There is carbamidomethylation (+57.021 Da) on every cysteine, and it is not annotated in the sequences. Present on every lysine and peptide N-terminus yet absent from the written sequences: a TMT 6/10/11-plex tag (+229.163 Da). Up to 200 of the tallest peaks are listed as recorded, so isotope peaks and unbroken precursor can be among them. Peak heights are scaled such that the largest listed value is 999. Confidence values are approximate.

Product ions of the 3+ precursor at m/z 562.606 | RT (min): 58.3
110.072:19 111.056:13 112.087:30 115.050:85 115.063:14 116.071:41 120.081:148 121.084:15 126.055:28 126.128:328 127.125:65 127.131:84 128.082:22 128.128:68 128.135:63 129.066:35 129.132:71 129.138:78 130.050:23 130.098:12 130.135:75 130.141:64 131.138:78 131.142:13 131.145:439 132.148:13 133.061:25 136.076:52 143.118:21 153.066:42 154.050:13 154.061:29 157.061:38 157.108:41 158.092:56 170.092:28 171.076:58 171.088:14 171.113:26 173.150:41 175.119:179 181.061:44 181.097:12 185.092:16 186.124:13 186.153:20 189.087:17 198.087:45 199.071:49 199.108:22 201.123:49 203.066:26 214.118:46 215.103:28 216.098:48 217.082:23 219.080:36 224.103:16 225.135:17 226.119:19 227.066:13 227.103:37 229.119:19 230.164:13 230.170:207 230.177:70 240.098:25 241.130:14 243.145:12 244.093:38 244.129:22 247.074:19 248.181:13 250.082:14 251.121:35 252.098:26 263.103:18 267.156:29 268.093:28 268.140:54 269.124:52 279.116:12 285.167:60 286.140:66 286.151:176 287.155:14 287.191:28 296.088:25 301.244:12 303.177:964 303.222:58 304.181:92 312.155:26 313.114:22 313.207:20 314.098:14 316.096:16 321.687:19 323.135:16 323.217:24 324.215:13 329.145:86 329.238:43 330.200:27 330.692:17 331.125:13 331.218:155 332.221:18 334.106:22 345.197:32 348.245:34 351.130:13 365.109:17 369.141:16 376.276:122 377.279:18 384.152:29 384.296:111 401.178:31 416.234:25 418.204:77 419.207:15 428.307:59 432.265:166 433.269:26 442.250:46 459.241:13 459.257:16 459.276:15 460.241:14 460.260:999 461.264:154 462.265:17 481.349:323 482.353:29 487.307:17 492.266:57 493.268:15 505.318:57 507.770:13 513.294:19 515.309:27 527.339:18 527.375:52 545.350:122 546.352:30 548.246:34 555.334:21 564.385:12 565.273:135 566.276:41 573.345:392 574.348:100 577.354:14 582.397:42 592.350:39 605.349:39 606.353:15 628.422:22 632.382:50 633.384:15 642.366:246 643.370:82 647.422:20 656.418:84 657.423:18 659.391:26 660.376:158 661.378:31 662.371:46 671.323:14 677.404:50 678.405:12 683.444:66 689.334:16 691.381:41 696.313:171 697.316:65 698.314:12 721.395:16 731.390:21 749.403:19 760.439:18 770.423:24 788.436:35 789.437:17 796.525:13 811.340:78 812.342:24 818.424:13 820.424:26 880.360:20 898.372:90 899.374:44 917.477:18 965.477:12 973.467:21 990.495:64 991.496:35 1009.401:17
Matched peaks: 175.119 y(1) +R, 303.177 y(2) +Q, 418.204 y(3) +D, 565.273 y(4) +F, 696.313 y(5) +M, 811.340 y(6) +D, 898.372 y(7) +S, 331.218 b(1) +T, 460.260 b(2) +E, 573.345 b(3) +L, 660.376 b(4) +S, 788.436 b(5) +Q, 990.495 b(7) +SD, 157.108 y(1)-H2O, 158.092 y(1)-NH3, 285.167 y(2)-H2O, 286.151 y(2)-NH3, 401.178 y(3)-NH3, 548.246 y(4)-NH3, 880.360 y(7)-H2O, 1009.401 y(8)-NH3, 442.250 b(2)-H2O, 555.334 b(3)-H2O, 642.366 b(4)-H2O, 770.423 b(5)-H2O, 973.467 b(7)-NH3, 303.222 a(1), 432.265 a(2), 545.350 a(3), 632.382 a(4), 760.439 a(5), 198.087 int SQ-H2O, 201.123 int LS, 203.066 int SD, 216.098 int SQ, 219.080 int DM-CO, 244.093 int DQ, 247.074 int DM, 251.121 int MF-CO, 263.103 int FD, 279.116 int MF, 313.114 int QSD-H2O, 316.096 int SDM-H2O, 331.125 int QSD, 334.106 int SDM, 112.087 Imm-R-NH3, 120.081 Imm-F, 230.170 intact tag, 126.128 tag reporter, 127.125 tag reporter, 127.131 tag reporter, 128.128 tag reporter, 128.135 tag reporter, 129.132 tag reporter, 129.138 tag reporter, 130.135 tag reporter, 130.141 tag reporter, 131.138 tag reporter, 131.142 tag reporter, 131.145 tag reporter, 121.084 Imm-F iso1, 132.148 tag reporter iso1, 287.155 y(2)-NH3 iso1, 304.181 y(2) iso1, 332.221 b(1) iso1, 419.207 y(3) iso1, 433.269 a(2) iso1, 461.264 b(2) iso1, 462.265 b(2) iso2, 546.352 a(3) iso1, 566.276 y(4) iso1, 574.348 b(3) iso1, 633.384 a(4) iso1, 643.370 b(4)-H2O iso1, 661.378 b(4) iso1, 697.316 y(5) iso1, 698.314 y(5) iso2, 789.437 b(5) iso1, 812.342 y(6) iso1, 899.374 y(7) iso1, 991.496 b(7) iso1
Putative IDs:
  TELSQSDMFDQR [0.99]
Molecular formula: C67[13C]4H113N18[15N]O26S | Calculated mass: 1684.7929 Da | Matched intensity: 67% | Source protein: Eukaryotic peptide chain release factor subunit 1 (ETF1, P62495) | Protein positions: 234-245 | Order not shown by the fragments: none

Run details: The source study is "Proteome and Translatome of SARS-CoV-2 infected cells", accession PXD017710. This one is from Homo sapiens. Sample details: run type: fraction series; material: cells; fraction: 2. The digestion used trypsin. These are HCD spectra acquired on Q Exactive HF.